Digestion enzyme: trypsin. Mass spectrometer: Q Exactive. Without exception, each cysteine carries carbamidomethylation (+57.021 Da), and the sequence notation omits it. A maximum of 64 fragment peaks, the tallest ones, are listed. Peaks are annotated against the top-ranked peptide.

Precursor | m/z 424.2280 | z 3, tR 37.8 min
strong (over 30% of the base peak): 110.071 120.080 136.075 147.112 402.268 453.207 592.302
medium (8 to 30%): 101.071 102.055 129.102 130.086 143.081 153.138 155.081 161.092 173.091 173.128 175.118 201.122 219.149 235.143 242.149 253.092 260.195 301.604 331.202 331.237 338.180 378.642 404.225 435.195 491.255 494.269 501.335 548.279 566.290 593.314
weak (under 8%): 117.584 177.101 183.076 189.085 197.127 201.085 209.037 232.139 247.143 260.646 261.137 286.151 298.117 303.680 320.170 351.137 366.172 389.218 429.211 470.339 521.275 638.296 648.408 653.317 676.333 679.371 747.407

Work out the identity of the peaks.
101.071: imm Q, 110.071: imm H, 173.128: a2, 175.118: y1, 201.122: b2, 286.151: y2-NH3, 320.170: b3-H2O, 338.180: b3, 366.172: int IHD, 404.225: y3, 435.195: b4-H2O, 453.207: b4, 491.255: y4, 548.279: b5-H2O, 566.290: b5, 592.302: y5, 679.371: b6

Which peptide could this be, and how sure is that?
SIHDLITSTQR
Probability: 99%
Runners-up: nothing close

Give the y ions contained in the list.
y1, y3, y4 and y5.

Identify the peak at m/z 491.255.
You are looking at y4 at m/z 491.255, which corresponds to the last 4 residues (STQR), charge 1+.

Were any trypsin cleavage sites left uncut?
Count: 0.

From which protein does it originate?
Toluene transporter subunit: ATP-binding component of ABC superfamily (yrbF, A0A0K2G874), residues 175 to 185.